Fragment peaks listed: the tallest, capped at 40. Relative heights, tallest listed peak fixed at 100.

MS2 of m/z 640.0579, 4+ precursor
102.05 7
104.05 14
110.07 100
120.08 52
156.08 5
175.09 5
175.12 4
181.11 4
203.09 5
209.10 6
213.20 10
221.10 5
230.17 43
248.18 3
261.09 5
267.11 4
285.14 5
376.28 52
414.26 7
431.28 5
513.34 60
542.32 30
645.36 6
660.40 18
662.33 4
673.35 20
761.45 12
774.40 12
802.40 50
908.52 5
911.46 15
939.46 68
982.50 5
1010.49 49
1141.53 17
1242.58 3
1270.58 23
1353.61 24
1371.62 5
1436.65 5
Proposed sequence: (+229.16)-PSQMEHAMETMM(+15.99)FTFHK(+229.16) 0.55; (+229.16)-PSQMEHAMETM(+15.99)MFTFHK(+229.16) 0.45
Localization is not certain.
Source protein: Protein S100-A10 (S100A10, P60903); Measured neutral mass: 2556.202 Da
Marked peaks, taking the likeliest candidate: Imm-E = 102.05 | Imm-M = 104.05 | Imm-H = 110.07 | Imm-F = 120.08 | AM-CO internal = 175.09 | HA-CO internal = 181.11 | AM internal = 203.09 | HA internal = 209.10 | intact tag = 230.17 | ME internal = 261.09 | EH internal = 267.11 | FH internal = 285.14 | y1 = 376.28 | b2 = 414.26 | y2 = 513.34 | b3 = 542.32 | a4 = 645.36 | y3 = 660.40 | b4 = 673.35 | y4 = 761.45 | a5 = 774.40 | b5 = 802.40 | y5 = 908.52 | a6 = 911.46 | b6 = 939.46 | a7 = 982.50 | b7 = 1010.49 | b8 = 1141.53 | a9 = 1242.58 | b9 = 1270.58 | b10-H2O = 1353.61 | b10 = 1371.62

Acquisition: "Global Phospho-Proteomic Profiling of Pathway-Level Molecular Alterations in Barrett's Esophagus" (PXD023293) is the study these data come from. The sample comes from Homo sapiens. The sample: material: esophageal biopsy; multiplexed: Barrett's esophagus, paired adjacent normal and non-Barrett's control biopsies. The proteins were cleaved with trypsin. The experiment used Q Exactive HF-X as its mass spectrometer. The peak lists were processed by MaxQuant, which moves fragments of known charge to their 1+ m/z.